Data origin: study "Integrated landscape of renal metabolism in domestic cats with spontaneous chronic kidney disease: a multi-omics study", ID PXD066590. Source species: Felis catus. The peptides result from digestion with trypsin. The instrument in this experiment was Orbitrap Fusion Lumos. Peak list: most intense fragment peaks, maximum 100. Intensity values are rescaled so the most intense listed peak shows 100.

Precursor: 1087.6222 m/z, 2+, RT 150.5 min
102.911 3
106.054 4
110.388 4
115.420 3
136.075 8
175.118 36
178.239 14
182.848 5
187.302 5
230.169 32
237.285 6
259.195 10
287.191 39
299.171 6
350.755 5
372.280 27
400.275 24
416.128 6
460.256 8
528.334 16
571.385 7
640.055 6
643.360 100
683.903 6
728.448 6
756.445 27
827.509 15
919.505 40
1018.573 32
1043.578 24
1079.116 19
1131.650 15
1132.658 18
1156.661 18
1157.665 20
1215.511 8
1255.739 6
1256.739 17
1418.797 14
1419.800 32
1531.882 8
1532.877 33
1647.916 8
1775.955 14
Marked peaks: 175.12: y1 +R; 571.39: y5; 827.51: y7 +QQ; 1043.58: y9 +SE; 1156.66: y10 +L; 1255.74: y11 +V; 1418.80: y12 +Y; 1531.88: y13 +I; 287.19: b1 +[TMT6plex]-G; 400.28: b2 +I; 528.33: b3 +Q; 643.36: b4 +D; 756.45: b5 +I; 919.51: b6 +Y; 1018.57: b7 +V; 1131.65: b8 +L; 259.20: a1; 372.28: a2; 728.45: a5; 1079.12: p-NH3 2+; 299.17: int(QGL); 136.08: immonium Y; 230.17: cleaved tag; 1132.66: b8 M+1; 1157.67: y10 M+1
Sequence: [TMT6plex]-GIQDIYVLSEQQGLLLR
Chance of being right: 0.99
Mods: a TMT 6/10/11-plex tag on the N-terminus
Monoisotopic mass: 2173.2310 Da
Intensity explained: 75%
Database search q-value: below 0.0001
Measured neutral mass: 2173.230 Da